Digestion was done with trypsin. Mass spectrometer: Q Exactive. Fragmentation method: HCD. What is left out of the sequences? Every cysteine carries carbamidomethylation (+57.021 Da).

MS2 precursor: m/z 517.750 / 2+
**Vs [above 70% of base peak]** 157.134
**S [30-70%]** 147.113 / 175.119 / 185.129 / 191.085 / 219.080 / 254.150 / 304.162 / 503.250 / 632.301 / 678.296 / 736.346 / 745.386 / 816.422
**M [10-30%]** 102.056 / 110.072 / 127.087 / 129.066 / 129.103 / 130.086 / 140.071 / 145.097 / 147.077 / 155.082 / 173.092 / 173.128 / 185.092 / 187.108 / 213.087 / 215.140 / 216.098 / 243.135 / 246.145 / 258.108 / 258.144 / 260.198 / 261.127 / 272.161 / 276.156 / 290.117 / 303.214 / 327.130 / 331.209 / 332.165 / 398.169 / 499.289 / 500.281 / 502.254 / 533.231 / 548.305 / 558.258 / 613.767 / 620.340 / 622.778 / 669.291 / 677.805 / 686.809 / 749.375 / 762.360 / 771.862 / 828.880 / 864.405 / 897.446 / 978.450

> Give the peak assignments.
{"Imm-E": 102.056, "b2-CH4SO": 155.082, "y1": 175.119, "a2": 191.085, "b2": 219.080, "b3": 290.117, "y2": 304.162, "y4": 533.231, "y5": 632.301, "y6": 745.386, "y7": 816.422}

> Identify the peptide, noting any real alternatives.
- M(+15.99)AALVNDER (firm, 99%)

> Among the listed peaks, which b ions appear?
b2 and b3.

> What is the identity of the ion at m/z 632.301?
What appears at m/z 632.301 is y5, namely the last 5 residues (VNDER), charge 1+.

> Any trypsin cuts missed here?
No missed cleavages.

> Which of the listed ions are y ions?
y1, y2, y4, y5, y6 and y7.